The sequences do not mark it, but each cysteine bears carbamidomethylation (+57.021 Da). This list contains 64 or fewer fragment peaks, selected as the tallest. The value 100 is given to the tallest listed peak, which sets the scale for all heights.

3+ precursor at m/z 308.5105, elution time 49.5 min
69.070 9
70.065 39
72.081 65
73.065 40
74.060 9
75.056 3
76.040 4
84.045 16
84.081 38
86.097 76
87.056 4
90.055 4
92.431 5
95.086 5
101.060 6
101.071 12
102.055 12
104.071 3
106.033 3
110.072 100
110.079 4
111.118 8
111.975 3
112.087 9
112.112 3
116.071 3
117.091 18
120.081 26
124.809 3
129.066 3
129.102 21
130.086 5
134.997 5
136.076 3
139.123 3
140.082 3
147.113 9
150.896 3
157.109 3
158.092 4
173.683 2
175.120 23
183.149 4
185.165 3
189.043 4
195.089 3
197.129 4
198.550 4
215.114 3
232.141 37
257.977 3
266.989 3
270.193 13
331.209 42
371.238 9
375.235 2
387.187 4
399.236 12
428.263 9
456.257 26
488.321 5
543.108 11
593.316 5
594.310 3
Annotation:
* 175.120 = y1
* 232.141 = y2
* 331.209 = y3
* 270.193 = b2
* 399.236 = b3
* 456.257 = b4
* 593.316 = b5
* 157.109 = y1-H2O
* 158.092 = y1-NH3
* 215.114 = y2-NH3
* 371.238 = a3
* 428.263 = a4
* 195.089 = int GH
* 72.081 = immonium V
* 84.045 = immonium E-H2O
* 86.097 = immonium L/I
* 102.055 = immonium E
* 110.072 = immonium H
* 112.087 = immonium R-NH3
Peptide candidates:
  RLEGHVGR (confident)
Modifications: none
Chemical formula: C38H66N16O11
Error: -0.0 ppm
Cleavages seen: 6 of 7
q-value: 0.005
Protein match: Pancreatic lipase-related protein 2 (Pnliprp2, P17892)
Location: 196-203
Taxon: Mus musculus
Order not shown by the fragments: R1-L2

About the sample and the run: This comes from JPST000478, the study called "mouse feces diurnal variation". In terms of species, the sample is from Mus musculus. Experimental condition: material: feces. The proteins were cleaved with trypsin. The experiment used Q Exactive as its mass spectrometer.